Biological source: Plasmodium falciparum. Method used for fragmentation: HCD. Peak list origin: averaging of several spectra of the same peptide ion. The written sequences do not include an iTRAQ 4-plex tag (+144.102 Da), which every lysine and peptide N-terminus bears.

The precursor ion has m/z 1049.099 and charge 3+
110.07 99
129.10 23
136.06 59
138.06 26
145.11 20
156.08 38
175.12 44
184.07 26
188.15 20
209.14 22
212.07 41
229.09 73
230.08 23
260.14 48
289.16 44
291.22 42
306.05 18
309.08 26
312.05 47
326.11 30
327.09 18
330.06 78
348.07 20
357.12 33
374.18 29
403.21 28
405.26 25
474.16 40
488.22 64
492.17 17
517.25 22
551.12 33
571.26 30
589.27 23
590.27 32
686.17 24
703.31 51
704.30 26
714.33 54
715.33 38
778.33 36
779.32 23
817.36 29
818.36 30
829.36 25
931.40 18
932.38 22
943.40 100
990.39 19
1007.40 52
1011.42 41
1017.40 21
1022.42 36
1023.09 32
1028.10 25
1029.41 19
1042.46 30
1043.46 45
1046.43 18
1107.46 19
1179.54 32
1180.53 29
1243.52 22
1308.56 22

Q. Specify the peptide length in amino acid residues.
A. The peptide has 26 residues.

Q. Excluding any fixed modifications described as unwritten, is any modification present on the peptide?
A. Yes, as follows: oxidation on M22.

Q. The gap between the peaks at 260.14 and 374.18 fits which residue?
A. The residue mass of asparagine (N) is 114.04, which matches the gap of 114.04.

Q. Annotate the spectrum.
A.
| m/z | ion |
|---|---|
| 175.12 | y1 +R |
| 289.16 | y2 +N |
| 403.21 | y3 +N |
| 517.25 | y4 +N |
| 778.33 | y6 +NM(+15.99) |
| 1007.40 | y8 +ND |
| 1243.52 | y10 +HV |
| 779.32 | y13(2+) +NAE |
| 260.14 | b1 +D |
| 374.18 | b2 +N |
| 488.22 | b3 +N |
| 589.27 | b4 +T |
| 703.31 | b5 +N |
| 817.36 | b6 +N |
| 931.40 | b7 +N |
| 714.33 | y6-64 |
| 829.36 | y7-64 |
| 943.40 | y8-64 |
| 1042.46 | y9-64 |
| 1179.54 | y10-64 |
| 1308.56 | y11-64 |
| 571.26 | b4-18 |
| 1011.42 | b17-18(2+) |
| 110.07 | immonium H |
| 145.11 | whole tag |
| 715.33 | y6-64 isotope |
| 818.36 | b6 isotope |
| 1180.53 | y10-64 isotope |

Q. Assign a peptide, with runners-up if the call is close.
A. DNNTNNNNNNSNNNAEHVNDNM(+15.99)NNNR 0.99

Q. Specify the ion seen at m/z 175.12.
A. The annotation at m/z 175.12 is y1, which stands for the last residue (R), charge 1+.

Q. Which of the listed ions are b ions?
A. b1, b2, b3, b4, b5, b6 and b7.

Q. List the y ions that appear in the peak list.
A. y1, y2, y3, y4, y6, y8, y10 and y13.